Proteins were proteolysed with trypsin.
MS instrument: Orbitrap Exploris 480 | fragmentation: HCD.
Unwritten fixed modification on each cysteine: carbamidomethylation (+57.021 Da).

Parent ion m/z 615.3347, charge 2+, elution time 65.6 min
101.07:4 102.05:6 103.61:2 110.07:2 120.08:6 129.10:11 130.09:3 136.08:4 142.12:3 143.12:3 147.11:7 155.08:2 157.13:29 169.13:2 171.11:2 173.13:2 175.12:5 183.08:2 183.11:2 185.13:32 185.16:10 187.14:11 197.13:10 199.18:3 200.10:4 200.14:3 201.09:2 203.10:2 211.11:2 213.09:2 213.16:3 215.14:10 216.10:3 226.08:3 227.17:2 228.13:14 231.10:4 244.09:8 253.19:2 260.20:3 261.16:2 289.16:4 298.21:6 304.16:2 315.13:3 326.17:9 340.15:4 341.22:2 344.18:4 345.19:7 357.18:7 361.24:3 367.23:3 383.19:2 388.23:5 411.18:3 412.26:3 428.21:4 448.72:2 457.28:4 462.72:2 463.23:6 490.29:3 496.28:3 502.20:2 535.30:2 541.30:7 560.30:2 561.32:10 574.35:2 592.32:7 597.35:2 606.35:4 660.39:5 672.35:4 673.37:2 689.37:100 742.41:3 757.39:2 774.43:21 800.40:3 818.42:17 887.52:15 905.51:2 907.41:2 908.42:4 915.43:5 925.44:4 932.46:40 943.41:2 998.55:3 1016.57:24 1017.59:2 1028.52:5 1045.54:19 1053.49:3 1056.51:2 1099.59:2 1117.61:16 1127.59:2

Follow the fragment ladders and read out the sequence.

Precursor m/z 615.3347 at 2+ works out to 1228.655 Da neutral mass.

y-ion series, C-terminus onward, starting at 19.018 (water plus a proton):
y1 175.12: +156.10 = R
y2 289.16: +114.04 = N
y3 388.23: +99.07 = V
y4 535.30: +147.07 = F
y5 592.32: +57.02 = G
y6 689.37: +97.05 = P
y7 818.42: +129.05 = E
y8 932.46: +114.04 = N
y9 1045.54: +113.08 = L/I
Between the last y ion and the whole peptide (MH+): 184.12 = maybe A + L/I; order not shown

Take a proton (1.007) as the start and read the b series from the N-terminus:
b2 185.13: +184.12 = maybe A + L/I; order not shown
b3 298.21: +113.08 = L/I
b4 412.26: +114.05 = N
b5 541.30: +129.04 = E

Combined: {184.12}LNEPGFVNR. These steps give only the mass of each gap. L is written for L/I.

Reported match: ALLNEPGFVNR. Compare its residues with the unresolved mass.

The gap of 184.12 is AL, calculated 184.121.
The peptide's calculated mass is 1228.656 Da.

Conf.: confident, 99%
Annotation: 102.05 = immonium E, 120.08 = immonium F, 155.08 = int PG, 157.13 = a2, 175.12 = y1, 185.13 = b2, 199.18 = int LL-CO, 200.14 = int LN-CO, 216.10 = int NE-CO, 226.08 = int NE-H2O, 227.17 = int LL, 228.13 = int LN, 244.09 = int NE, 289.16 = y2, 298.21 = b3, 304.16 = int GFV, 341.22 = int LLN, 345.19 = y6 2+, 357.18 = int LNE, 388.23 = y3, 412.26 = b4, 535.30 = y4, 541.30 = b5, 592.32 = y5, 672.35 = y6-NH3, 689.37 = y6, 800.40 = y7-H2O, 818.42 = y7, 915.43 = y8-NH3, 932.46 = y8, 1028.52 = y9-NH3, 1045.54 = y9
Probable co-eluting peptide: ITEINVAETLK (2+, m/z 615.85): 147.11 = y1, 215.14 = b2, 260.20 = y2, 344.18 = b3, 361.24 = y3, 490.29 = y4, 561.32 = y5, 660.39 = y6, 774.43 = y7, 887.52 = y8, 1016.57 = y9, 1117.61 = y10